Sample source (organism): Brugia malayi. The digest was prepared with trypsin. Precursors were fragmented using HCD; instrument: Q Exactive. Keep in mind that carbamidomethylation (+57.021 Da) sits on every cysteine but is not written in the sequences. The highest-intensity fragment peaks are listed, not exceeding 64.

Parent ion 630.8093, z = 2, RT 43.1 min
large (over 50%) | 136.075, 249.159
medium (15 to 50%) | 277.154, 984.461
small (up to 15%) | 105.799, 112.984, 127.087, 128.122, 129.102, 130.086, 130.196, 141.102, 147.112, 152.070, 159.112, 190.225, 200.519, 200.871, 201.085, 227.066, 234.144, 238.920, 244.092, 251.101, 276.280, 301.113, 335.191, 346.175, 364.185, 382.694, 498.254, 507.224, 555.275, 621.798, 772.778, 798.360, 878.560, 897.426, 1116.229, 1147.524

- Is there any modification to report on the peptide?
  No reportable modification.

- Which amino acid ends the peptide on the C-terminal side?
  K (lysine).

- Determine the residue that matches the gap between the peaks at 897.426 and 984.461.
  Observed 87.035, residue mass 87.032, matched to serine (S).

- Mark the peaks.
  136.075 (Y immonium), 249.159 (a(2)), 984.461 (y(9)), 277.154 (b(2)), 798.360 (y(7)), 555.275 (y(5)), 244.092 (internal NE), 621.798 (p-H2O²⁺), 129.102 (y(1)-H2O), 897.426 (y(8)), 1147.524 (y(10)), 335.191 (y(3)), 301.113 (internal NEG), 346.175 (b(3)-H2O), 234.144 (y(2)), 147.112 (y(1)), 364.185 (b(3)), 130.086 (y(1)-NH3), 251.101 (internal YS), 498.254 (y(4))

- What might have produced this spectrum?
  IYSVNEGYTSK [near certain]

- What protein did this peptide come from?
  Fructose-1,6-bisphosphatase isozyme 2 (bma-fbp-1, A0A0H5S425), residues 228 to 238.

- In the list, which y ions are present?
  y1, y2, y3, y4, y5, y7, y8, y9 and y10.

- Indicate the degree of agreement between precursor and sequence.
  A theoretical m/z of 630.8090 puts the error at +0.5 ppm.

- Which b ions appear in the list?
  b2 and b3.